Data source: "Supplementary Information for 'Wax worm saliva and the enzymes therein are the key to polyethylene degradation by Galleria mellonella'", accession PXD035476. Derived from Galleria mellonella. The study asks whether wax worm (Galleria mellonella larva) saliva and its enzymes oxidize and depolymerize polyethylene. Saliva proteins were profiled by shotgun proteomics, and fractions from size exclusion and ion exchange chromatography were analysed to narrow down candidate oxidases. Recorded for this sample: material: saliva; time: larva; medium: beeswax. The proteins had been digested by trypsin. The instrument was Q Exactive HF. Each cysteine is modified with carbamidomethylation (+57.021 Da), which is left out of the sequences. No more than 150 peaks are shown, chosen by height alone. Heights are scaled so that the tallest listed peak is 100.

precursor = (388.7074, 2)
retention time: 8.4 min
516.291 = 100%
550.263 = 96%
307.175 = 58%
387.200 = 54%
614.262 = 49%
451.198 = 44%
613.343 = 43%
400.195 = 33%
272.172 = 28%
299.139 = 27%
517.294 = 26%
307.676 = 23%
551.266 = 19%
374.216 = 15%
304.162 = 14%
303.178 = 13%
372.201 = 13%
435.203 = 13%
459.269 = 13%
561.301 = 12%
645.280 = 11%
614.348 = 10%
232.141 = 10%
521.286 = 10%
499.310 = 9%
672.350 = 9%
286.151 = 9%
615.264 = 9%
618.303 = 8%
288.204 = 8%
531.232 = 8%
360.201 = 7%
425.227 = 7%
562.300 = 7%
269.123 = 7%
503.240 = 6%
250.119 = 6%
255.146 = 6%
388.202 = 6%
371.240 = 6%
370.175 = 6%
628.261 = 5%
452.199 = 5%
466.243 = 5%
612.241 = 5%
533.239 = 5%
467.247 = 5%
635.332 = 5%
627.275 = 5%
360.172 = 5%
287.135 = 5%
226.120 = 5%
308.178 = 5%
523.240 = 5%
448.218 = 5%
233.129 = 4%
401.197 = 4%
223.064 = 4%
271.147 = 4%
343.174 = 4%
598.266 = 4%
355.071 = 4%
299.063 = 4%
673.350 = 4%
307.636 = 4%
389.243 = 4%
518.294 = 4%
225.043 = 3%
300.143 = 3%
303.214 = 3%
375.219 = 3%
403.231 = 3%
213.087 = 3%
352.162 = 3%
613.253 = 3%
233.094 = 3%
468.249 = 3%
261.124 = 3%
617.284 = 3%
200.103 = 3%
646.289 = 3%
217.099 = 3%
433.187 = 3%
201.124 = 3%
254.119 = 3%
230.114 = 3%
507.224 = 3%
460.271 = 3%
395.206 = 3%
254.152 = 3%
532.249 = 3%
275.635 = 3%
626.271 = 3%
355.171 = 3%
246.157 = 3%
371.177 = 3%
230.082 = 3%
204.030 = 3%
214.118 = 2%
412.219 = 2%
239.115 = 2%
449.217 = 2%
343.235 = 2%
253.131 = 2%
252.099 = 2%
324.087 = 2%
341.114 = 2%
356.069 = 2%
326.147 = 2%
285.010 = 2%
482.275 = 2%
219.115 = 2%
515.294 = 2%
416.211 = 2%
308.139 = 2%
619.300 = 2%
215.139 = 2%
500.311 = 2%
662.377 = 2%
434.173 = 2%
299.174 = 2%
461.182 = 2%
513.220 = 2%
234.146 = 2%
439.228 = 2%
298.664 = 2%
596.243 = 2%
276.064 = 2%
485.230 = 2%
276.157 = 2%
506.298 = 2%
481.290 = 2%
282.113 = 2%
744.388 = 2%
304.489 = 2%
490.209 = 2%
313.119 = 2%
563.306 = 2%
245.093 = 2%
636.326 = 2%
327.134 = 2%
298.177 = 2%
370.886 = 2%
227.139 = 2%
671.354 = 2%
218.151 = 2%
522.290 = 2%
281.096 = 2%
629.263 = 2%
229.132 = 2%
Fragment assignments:
229.132  y2-17
233.129  a2
246.157  y2
254.152  int PGV
261.124  b2
298.664  y6-17^2
307.175  y6^2
307.676  y6^2 isotope
308.178  y6^2 2nd isotope
343.174  y3-17
360.201  y3
439.228  int PGVNA
459.269  y4
460.271  y4 isotope
516.291  y5
517.294  y5 isotope
518.294  y5 2nd isotope
613.343  y6
614.348  y6 isotope
Top candidate: YPGVNAR
Confidence in the match: confident, 98%
PTMs: none; Molecular formula: C34H53N11O10; Calculated mass: 775.3977 Da; Explained intensity: 27%; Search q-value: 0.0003; Residues whose order the peaks leave open: A6-R7